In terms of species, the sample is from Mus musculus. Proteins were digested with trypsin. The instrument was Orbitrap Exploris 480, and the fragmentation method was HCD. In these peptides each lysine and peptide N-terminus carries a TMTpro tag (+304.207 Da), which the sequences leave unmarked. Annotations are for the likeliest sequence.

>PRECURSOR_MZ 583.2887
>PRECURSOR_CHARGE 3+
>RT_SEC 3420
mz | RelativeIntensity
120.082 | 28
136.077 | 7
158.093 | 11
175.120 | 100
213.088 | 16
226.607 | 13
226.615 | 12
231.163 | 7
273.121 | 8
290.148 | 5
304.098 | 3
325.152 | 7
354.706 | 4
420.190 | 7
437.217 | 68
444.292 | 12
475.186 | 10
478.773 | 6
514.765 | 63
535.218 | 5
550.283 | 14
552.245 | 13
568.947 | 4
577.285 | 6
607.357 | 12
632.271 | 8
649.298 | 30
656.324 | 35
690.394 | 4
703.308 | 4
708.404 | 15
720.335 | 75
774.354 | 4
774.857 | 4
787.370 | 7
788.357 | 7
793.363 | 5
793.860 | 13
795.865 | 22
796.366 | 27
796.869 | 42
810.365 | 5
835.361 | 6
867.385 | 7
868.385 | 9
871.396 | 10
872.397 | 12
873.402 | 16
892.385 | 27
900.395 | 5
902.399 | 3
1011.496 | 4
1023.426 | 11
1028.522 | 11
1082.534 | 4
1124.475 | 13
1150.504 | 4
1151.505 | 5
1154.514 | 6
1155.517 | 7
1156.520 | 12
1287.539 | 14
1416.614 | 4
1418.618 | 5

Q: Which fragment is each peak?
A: 175.120 is y1 +R; 290.148 is y2 +D; 437.217 is y3 +F; 552.245 is y4 +D; 649.298 is y5 +P; 325.152 is y5(2+); 720.335 is y6 +A; 835.361 is y7 +D; 892.385 is y8 +G; 1023.426 is y9 +M; 1124.475 is y10 +T; 1287.539 is y11 +Y; 231.163 is b1(2+) +R; 1028.522 is b6; 514.765 is b6(2+); 550.283 is b7(2+) +A; 656.324 is b9(2+) +PD; 787.370 is b11(2+) +FD; 158.093 is y1-NH3; 273.121 is y2-NH3; 420.190 is y3-NH3; 535.218 is y4-NH3; 632.271 is y5-NH3; 703.308 is y6-NH3; 607.357 is b2-NH3; 708.404 is b3-NH3; 354.706 is b3-NH3(2+); 1011.496 is b6-NH3; 1082.534 is b7-NH3; 577.285 is parent-H2O(3+); 213.088 is internal PD; 304.098 is internal MGD; 475.186 is internal PDFD; 120.082 is immonium F; 136.077 is immonium Y

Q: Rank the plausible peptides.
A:
  RYTMGDAPDFDR | 99%